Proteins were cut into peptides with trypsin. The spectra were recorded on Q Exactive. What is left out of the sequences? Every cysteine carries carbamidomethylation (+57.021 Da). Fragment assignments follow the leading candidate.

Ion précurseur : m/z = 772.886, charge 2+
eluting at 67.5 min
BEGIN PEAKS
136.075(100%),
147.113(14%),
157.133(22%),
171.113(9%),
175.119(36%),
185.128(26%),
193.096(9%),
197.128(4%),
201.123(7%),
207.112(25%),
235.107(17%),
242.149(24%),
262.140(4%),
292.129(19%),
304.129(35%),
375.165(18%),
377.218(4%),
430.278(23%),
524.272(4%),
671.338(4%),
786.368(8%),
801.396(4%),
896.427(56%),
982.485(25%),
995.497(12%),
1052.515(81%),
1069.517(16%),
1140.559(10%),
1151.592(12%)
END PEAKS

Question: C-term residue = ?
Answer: The residue is lysine (K).

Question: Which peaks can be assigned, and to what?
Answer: 136.075 -> Imm-Y, 147.113 -> y1+, 157.133 -> a2+, 185.128 -> b2+, 197.128 -> int PV, 207.112 -> int YA-CO, 235.107 -> int YA, 242.149 -> b3+, 262.140 -> y2+, 292.129 -> int AGY, 524.272 -> y4+, 671.338 -> y5+, 786.368 -> y6+, 982.485 -> y8+, 1069.517 -> y9+, 1140.559 -> y10+

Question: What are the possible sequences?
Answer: IAGYASPVDFYVDK - very strong

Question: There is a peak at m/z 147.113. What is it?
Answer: m/z 147.113, ion y1+, the last residue (K), charge 1+.

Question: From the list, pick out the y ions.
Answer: y1, y2, y4, y5, y6, y8, y9 and y10.

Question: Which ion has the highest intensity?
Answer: Identity of m/z 136.075: Imm-Y - the immonium ion of tyrosine.

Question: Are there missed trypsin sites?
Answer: There are none.